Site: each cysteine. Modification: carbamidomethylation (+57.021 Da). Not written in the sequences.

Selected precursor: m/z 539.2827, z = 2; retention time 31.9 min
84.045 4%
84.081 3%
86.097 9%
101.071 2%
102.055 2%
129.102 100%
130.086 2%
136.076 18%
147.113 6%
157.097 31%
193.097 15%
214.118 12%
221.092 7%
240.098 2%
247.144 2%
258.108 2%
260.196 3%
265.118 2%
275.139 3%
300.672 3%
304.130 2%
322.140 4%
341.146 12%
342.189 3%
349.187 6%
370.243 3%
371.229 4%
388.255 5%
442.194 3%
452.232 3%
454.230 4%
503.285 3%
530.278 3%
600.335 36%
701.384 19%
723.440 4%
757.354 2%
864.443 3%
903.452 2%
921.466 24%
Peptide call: GVGYTPDQLK, very high
Modifications: none | Elemental formula: C48H76N12O16 | Mass error: +0.6 ppm | Share of listed intensity explained: 94% | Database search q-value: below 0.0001 | Species: Myxococcus xanthus | Measured neutral mass: 1076.551 Da
Explained peaks:
84.045	Imm-Q-NH3
84.081	Imm-K-NH3
86.097	Imm-L/I
101.071	Imm-Q
129.102	a2+
130.086	y1-NH3+
136.076	Imm-Y
147.113	y1+
157.097	b2+
193.097	internal-GY-CO
214.118	b3+
221.092	internal-GY
260.196	y2+
265.118	internal-YT
300.672	y5++
304.130	internal-GYT-H2O
322.140	internal-GYT
341.146	internal-PDQ
342.189	y6-H2O++
370.243	y3-H2O+
371.229	y3-NH3+
388.255	y3+
442.194	internal-TPDQ
452.232	y8-H2O++
454.230	internal-PDQL
503.285	y4+
530.278	p-H2O++
600.335	y5+
701.384	y6+
864.443	y7+
903.452	y8-H2O+
921.466	y8+

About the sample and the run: The origin of the sample is Myxococcus xanthus DK 1622. Sample conditions: strain: DK1622 derivative. The proteins were cleaved with trypsin. MS used: Q Exactive.